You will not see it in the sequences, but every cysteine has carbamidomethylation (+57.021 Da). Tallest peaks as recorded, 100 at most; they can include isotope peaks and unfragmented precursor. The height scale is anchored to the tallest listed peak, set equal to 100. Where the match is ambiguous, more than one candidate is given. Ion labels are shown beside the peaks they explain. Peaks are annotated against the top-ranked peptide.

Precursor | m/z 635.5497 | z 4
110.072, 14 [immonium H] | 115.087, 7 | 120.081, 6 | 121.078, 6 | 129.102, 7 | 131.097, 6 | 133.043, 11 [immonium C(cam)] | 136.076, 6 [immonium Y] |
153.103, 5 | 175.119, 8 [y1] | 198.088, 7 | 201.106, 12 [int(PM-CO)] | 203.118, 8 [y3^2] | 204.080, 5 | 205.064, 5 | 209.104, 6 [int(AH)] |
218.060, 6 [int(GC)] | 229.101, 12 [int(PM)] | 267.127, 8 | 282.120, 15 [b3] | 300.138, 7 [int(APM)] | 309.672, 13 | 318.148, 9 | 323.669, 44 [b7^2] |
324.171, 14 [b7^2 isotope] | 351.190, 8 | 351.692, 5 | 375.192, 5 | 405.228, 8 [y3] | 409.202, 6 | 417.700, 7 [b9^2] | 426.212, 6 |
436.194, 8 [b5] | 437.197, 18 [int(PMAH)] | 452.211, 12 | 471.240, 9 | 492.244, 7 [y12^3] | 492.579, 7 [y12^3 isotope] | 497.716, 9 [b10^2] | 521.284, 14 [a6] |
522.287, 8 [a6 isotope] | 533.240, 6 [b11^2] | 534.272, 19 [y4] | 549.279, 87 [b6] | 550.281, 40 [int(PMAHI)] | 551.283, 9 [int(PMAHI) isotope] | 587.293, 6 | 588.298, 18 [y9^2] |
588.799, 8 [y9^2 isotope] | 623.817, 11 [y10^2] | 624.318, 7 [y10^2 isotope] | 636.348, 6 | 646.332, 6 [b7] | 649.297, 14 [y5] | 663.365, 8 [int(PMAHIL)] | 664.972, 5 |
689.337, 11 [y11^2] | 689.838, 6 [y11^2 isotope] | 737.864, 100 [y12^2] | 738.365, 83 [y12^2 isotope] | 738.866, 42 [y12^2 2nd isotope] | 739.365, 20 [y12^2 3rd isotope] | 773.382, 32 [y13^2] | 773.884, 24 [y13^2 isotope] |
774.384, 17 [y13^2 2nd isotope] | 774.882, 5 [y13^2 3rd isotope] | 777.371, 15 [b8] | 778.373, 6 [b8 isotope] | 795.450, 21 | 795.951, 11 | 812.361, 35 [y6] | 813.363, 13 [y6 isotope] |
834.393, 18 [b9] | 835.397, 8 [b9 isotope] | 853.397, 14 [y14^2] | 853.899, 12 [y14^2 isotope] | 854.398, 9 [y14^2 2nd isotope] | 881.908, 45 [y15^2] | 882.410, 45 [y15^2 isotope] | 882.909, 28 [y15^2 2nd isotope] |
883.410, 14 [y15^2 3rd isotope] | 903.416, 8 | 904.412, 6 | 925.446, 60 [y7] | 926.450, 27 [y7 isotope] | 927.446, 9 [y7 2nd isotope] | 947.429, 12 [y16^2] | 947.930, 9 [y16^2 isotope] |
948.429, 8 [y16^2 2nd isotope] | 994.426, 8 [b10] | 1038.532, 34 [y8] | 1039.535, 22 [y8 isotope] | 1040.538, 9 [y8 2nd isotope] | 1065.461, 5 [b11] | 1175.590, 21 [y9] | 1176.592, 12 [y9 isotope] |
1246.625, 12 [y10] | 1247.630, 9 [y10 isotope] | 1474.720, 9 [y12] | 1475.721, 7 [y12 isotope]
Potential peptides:
1) SGHPGLPMGCAPMAHILYDEVMR [99%]
PTMs: only the fixed ones | Elemental formula: C109H171N31O31S4 | Monoisotopic mass: 2538.1640 Da | Error: +2.2 ppm | Share of listed intensity explained: 87% | Bonds covered: 18 of 22 | Protein match: Transketolase-1, chloroplastic (TKL-1, Q8RWV0) | Position in protein: 101-123 | Taxon: Arabidopsis thaliana | Order not fixed by the main ion series: S1-H3, P4-G5, V21-M22

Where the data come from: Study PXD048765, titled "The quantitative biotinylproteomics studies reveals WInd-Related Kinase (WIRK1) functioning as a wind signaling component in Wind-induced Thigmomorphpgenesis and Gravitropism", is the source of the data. The sample material stems from Arabidopsis thaliana. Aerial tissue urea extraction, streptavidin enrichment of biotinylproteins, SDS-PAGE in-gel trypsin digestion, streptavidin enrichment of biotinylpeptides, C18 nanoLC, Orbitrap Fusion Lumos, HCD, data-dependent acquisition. Sample details: material: aerial parts; treatment: wind 4 m/s for 5 min; genotype: MKK1-TurboID transgenic. What were the spectra measured on? Orbitrap Fusion Lumos.